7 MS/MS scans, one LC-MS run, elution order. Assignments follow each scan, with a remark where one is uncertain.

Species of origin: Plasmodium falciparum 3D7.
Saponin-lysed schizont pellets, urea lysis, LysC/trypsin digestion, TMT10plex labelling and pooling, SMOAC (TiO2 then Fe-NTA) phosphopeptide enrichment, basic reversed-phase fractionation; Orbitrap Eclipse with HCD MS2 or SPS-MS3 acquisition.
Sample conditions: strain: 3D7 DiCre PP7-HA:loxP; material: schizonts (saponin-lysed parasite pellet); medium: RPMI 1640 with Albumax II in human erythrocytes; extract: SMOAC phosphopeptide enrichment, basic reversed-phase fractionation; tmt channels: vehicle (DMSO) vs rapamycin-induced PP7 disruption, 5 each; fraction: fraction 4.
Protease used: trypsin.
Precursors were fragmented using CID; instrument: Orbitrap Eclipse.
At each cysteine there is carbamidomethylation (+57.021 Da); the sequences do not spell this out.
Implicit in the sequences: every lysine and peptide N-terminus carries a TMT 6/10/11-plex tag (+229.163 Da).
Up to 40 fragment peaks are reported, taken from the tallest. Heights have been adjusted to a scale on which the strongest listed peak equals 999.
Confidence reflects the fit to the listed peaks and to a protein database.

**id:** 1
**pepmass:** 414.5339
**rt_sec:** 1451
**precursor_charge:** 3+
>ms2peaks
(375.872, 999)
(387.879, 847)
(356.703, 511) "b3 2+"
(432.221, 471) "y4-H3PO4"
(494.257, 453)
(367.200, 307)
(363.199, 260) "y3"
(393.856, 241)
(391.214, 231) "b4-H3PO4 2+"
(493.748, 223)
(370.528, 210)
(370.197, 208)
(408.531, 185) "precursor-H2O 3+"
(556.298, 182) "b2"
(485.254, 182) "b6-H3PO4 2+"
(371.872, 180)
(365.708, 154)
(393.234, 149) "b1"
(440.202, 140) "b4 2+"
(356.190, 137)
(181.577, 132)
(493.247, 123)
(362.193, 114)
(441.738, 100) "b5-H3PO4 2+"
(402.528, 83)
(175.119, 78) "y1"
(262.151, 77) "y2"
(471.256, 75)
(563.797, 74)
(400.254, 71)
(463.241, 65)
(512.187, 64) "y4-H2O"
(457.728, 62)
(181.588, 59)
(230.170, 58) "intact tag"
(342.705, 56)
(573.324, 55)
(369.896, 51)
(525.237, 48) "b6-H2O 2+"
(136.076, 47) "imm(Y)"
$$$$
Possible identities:
1) YYRS[Phospho]TSR [98%]
Mods: phosphorylation on S4 | Neutral mass: 1240.580 Da

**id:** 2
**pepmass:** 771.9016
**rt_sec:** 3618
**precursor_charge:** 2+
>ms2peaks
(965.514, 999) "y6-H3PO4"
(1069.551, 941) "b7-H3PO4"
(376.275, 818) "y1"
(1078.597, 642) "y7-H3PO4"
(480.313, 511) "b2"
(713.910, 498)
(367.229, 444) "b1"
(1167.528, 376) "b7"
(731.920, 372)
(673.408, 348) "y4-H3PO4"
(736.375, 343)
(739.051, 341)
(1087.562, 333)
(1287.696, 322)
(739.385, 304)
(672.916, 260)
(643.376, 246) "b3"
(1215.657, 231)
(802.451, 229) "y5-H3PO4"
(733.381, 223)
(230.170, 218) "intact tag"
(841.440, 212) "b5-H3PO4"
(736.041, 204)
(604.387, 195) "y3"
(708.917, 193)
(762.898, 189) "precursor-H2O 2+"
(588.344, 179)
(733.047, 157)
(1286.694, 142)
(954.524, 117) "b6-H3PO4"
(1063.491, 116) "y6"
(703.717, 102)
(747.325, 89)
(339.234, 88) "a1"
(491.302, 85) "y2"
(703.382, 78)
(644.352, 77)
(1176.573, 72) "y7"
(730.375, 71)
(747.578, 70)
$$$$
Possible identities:
1) HIYES[Phospho]LDK [99%]
Mods: phosphorylation on S5 | Neutral mass: 1541.789 Da

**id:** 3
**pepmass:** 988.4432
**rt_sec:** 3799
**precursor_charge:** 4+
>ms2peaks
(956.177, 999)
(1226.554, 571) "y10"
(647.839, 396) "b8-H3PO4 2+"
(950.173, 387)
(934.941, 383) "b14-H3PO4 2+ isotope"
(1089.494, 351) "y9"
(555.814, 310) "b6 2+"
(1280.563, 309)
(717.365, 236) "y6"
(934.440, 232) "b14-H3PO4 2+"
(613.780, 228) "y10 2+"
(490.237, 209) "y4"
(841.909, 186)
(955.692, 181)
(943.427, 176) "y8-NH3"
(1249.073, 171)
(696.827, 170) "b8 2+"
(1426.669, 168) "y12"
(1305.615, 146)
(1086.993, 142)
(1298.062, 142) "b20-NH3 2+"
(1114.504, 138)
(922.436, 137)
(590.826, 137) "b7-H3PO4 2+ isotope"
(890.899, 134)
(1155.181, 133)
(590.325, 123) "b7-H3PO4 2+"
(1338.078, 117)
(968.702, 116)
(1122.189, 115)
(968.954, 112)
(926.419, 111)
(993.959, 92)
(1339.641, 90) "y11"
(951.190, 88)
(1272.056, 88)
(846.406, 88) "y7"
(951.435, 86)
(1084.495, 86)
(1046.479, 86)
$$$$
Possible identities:
1) SSAYKDS[Phospho]DTGNDADNMNSLSIHENENISNNR [60%]
2) S[Phospho]SAYKDSDTGNDADNMNSLSIHENENISNNR [15%]
3) SS[Phospho]AYKDSDTGNDADNMNSLSIHENENISNNR [15%]
Neutral mass: 3949.744 Da

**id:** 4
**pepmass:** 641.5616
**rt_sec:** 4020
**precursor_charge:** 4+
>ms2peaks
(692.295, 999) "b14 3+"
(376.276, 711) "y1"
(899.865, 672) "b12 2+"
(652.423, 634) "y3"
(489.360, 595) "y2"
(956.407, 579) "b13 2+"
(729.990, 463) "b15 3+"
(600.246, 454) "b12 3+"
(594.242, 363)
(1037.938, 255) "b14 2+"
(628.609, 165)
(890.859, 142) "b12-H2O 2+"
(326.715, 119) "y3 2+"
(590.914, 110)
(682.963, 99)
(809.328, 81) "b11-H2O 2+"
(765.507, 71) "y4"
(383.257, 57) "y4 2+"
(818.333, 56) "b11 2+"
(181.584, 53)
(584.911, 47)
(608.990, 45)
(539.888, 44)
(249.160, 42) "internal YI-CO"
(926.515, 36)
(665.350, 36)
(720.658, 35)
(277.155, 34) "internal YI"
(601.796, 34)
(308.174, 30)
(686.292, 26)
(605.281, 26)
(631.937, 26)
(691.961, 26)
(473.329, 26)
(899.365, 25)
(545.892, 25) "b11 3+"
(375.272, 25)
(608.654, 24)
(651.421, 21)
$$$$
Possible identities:
1) NNERNHS[Phospho]EDETYIYIK [70%]
2) NNERNHSEDET[Phospho]YIYIK [15%]
Neutral mass: 2562.217 Da

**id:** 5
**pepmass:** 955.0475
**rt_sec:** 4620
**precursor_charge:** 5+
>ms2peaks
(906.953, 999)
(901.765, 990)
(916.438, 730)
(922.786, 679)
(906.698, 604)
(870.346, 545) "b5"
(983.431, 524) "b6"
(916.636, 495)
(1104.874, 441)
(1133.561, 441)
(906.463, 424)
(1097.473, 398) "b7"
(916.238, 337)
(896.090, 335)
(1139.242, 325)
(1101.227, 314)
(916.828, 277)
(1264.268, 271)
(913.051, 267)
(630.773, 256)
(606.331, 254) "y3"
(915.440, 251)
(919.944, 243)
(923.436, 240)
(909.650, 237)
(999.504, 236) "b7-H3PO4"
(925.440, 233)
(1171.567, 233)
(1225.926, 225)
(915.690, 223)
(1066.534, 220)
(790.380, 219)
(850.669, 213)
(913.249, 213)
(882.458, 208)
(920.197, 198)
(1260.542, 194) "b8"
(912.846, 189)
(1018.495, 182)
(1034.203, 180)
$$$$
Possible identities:
1) TS[Phospho]EENINYNSNNSNENS[Phospho]VQDKKSVEEHNIDDK [15%]
2) TS[Phospho]EENINYNSNNSNENSVQDKKS[Phospho]VEEHNIDDK [15%]
3) TS[Phospho]EENINYNSNNS[Phospho]NENSVQDKKSVEEHNIDDK [15%]
4) TS[Phospho]EENINYNS[Phospho]NNSNENSVQDKKSVEEHNIDDK [10%]
Neutral mass: 4770.201 Da

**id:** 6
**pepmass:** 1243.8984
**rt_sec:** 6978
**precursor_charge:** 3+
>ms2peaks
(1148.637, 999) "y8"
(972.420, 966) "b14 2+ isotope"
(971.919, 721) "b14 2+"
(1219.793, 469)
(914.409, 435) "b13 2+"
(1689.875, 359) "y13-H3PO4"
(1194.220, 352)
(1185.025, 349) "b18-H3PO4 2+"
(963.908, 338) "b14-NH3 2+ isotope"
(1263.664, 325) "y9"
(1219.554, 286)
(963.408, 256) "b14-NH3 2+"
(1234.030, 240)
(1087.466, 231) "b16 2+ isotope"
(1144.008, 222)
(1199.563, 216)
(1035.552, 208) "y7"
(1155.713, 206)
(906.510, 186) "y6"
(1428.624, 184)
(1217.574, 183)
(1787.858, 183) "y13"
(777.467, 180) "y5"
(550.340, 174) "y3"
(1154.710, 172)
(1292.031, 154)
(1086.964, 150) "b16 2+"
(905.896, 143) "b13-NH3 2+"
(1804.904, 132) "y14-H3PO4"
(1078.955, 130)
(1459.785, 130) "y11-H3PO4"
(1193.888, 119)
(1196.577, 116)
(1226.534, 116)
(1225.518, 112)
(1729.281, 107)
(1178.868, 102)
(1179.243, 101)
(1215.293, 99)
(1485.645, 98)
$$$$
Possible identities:
1) NNNNNNSFYNMRDDTELT[Phospho]DIEENISSK [90%]
Mods: phosphorylation on T18 | Neutral mass: 3728.673 Da

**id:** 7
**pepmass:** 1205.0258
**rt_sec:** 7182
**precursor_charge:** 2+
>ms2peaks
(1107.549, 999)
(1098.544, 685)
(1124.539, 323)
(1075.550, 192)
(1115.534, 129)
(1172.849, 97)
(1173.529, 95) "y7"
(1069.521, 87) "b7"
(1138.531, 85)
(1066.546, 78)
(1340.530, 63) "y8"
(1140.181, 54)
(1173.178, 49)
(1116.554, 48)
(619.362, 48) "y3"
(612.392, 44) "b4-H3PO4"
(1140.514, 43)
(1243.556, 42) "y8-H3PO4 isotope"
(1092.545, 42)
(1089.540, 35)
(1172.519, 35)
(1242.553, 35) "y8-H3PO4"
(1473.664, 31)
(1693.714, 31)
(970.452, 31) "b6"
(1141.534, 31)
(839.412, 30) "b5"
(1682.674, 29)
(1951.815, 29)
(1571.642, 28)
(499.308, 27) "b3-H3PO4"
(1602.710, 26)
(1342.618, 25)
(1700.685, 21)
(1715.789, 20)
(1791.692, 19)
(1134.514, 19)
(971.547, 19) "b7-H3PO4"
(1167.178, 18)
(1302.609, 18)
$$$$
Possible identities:
1) ISS[Phospho]IEMVS[Phospho]YEM[Oxidation]DENK [55%]
2) IS[Phospho]SIEMVS[Phospho]YEM[Oxidation]DENK [45%]
Neutral mass: 2408.037 Da